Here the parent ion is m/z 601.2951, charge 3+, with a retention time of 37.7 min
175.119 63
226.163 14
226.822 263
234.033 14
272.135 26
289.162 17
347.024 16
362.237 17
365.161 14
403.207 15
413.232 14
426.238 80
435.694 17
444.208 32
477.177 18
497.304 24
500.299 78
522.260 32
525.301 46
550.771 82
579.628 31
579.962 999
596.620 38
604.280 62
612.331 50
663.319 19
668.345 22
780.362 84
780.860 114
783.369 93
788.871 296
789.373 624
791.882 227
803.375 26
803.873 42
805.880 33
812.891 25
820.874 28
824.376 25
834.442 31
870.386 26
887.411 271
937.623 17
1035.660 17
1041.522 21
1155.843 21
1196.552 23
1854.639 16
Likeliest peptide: [+304.2071]-GYSM[+15.9949]RPWSNNNR
Chance of being right: 99%
PTMs: a TMTpro tag on the N-terminus and oxidation on M4 | Elemental formula: C70[13C]7H117N23[15N]2O23S | Theoretical neutral mass: 1800.8650 Da | Precursor error: -0.9 ppm | Cleavages seen: 9 of 11 | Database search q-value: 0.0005 | From protein: Uncharacterized protein (Bd2726, Q6MJP4) | Observed mass: 1800.863 Da
Identified fragments: 175.119 y1, 272.135 y2-NH3, 289.162 y2, 362.237 b1, 403.207 y3, 435.694 y7-NH3++, 444.208 y7++, 497.304 a2, 522.260 y8++, 525.301 b2, 579.962 parent-CH4SO+++, 604.280 y5, 612.331 b3, 870.386 y7-NH3, 887.411 y7

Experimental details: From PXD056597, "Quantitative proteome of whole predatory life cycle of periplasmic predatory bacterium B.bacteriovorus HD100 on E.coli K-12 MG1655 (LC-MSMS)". Derived from Bdellovibrio bacteriovorus HD100. Experimental condition: strain: HD100 and K-12 MG1655; material: cell pellet; genotype: wild type; medium: Ca/HEPES buffer. Protein digestion was performed with trypsin. Spectra were acquired on Orbitrap Fusion Lumos.